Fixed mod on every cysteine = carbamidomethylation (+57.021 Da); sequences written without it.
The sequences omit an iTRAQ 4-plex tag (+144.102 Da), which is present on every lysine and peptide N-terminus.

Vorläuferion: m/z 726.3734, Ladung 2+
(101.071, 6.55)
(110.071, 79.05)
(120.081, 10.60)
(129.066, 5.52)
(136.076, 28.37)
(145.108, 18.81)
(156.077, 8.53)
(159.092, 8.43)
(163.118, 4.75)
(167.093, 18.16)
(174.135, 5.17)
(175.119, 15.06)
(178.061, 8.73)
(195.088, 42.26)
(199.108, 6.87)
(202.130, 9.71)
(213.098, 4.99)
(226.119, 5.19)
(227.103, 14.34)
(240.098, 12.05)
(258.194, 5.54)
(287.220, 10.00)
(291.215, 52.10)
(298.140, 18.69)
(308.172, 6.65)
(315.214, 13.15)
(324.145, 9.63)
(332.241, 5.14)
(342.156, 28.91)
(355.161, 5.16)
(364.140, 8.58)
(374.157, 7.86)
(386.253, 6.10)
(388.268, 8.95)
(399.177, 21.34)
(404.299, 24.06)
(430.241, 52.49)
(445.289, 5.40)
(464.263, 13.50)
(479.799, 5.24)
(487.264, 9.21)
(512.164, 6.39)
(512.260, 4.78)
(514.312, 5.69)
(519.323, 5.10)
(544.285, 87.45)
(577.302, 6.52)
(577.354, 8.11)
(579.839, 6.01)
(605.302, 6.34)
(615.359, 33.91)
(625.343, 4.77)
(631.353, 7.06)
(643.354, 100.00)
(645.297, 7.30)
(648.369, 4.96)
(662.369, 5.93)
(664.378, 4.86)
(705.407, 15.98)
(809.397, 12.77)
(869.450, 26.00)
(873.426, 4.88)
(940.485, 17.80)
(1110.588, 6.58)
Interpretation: GLDGGVPEAIGHW [99%]
Formula: C63[13C]3H98N17[15N]O19; Mass error: -0.3 ppm; Share of listed intensity explained: 66%; Cleavages seen: 10 of 12; Source protein: Cilia- and flagella-associated protein 77 (Cfap77, A0A087WRI3); Location: 91-103; Protein's organism: Mus musculus; Termini: one end was not made by the enzyme; Stretches of unproven order: P7-E8, H12-W13
Labelled peaks:
110.07	Imm-H
145.11	whole tag
159.09	Imm-W
167.09	internal-GH-CO
174.14	a1
195.09	internal-GH
199.11	internal-PE-CO
202.13	b1
227.10	internal-PE
287.22	a2
298.14	internal-PEA
308.17	internal-IGH
315.21	b2
324.15	y2-H2O
342.16	y2
399.18	y3
430.24	b3
487.26	b4
512.26	y4
544.29	b5
605.30	internal-PEAIGH
615.36	a6
625.34	b6-H2O
643.35	b6
809.40	y7
869.45	b8
940.49	b9
1110.59	b11

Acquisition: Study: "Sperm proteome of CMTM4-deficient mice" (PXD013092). Sample species: Mus musculus. Sample details: material: sperm; itraq mix: Cmtm4 knockout and wild type. Cleaved with trypsin. For these measurements the instrument was Q Exactive.